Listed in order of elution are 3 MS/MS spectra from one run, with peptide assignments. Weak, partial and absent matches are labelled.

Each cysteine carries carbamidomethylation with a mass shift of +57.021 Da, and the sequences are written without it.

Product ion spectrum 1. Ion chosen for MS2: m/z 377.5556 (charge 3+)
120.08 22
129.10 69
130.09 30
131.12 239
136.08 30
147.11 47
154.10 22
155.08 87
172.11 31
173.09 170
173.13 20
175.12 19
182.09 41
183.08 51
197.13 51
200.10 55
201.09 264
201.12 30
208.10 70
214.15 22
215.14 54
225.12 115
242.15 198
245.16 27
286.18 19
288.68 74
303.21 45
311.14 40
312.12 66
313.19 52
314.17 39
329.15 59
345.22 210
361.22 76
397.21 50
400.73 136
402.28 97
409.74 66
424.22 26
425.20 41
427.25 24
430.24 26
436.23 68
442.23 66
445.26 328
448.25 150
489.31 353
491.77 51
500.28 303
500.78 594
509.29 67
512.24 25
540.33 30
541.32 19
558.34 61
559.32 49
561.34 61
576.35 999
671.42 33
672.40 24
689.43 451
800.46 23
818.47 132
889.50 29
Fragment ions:
576.35: y5
500.78: y9-NH3^2
689.43: y6
489.31: y4
445.26: y8^2
500.28: y9-H2O^2
345.22: y6^2
242.15: b2
400.73: y7-H2O^2
818.47: y7
225.12: b2-NH3
288.68: y5^2
129.10: y1-H2O
509.29: y9^2
442.23: b4
409.74: y7^2
558.34: y5-H2O
313.19: b3
559.32: y5-NH3
147.11: y1
425.20: b4-NH3
671.42: y6-H2O
130.09: y1-NH3
889.50: y8
245.16: y4^2
424.22: b4-H2O
672.40: y6-NH3
800.46: y7-H2O
214.15: a2
Peptide call: LQAEISN[Deamidated]VKK - 90%

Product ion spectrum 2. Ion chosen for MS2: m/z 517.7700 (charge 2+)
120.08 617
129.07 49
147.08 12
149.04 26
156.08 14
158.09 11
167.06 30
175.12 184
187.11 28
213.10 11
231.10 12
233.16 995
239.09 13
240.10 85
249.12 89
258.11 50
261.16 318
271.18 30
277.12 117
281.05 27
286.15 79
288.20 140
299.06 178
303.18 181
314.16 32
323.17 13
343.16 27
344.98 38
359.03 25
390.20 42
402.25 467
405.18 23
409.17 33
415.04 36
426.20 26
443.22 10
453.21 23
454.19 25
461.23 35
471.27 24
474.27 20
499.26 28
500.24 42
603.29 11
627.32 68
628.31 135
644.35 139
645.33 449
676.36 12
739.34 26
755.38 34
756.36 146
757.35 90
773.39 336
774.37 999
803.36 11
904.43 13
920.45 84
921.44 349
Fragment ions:
774.37: y6
233.16: a2
120.08: imm F
402.25: y3
645.33: y5
921.44: y7
261.16: b2
175.12: y1
303.18: y2
756.36: y6-H2O
628.31: y5-NH3
277.12: FE internal
249.12: FE-CO internal
240.10: EQ-H2O internal
286.15: y2-NH3
258.11: EQ internal
390.20: b3
461.23: y7^2
499.26: y4-H2O
343.16: QN[Deamidated]V internal
405.18: FEQ internal
323.17: y5^2
158.09: y1-NH3
Peptide call: LFEQN[Deamidated]VQR - 75% / LFEQ[Deamidated]NVQR - 15%
The fragments leave the site open.

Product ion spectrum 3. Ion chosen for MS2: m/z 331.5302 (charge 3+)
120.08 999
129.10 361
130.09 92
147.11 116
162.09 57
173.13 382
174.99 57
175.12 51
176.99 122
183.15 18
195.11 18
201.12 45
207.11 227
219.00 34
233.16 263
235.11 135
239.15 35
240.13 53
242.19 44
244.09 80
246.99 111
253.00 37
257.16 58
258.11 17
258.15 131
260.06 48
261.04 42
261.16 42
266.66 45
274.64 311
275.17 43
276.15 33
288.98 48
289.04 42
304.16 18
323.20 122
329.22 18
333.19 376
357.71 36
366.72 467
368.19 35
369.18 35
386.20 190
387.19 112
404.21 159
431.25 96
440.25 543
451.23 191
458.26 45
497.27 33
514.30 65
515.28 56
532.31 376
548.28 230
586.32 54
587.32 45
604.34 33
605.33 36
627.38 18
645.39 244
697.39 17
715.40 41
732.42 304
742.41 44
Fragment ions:
120.08: imm F
440.25: y7^2
366.72: y6^2
173.13: SL-CO internal
532.31: y4
129.10: y1-H2O
732.42: y6
233.16: a2
645.39: y5
207.11: FS-CO internal
386.20: y3-H2O
404.21: y3
235.11: FS internal
258.15: y2-NH3
323.20: y5^2
147.11: y1
387.19: y3-NH3
431.25: y7-H2O^2
130.09: y1-NH3
257.16: y2-H2O
515.28: y4-NH3
266.66: y4^2
201.12: SL internal
458.26: SLKQ[Deamidated] internal
242.19: LK internal
275.17: y2
261.16: b2
715.40: y6-NH3
357.71: y6-H2O^2
329.22: SLK internal
258.11: Q[Deamidated]Q internal
Peptide call: LFSLKQ[Deamidated]QK - 90% / LFSLKQQ[Deamidated]K - 10%
The fragments leave the site open.

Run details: Sample species: Homo sapiens. Digest: trypsin. Fragmentation used: HCD.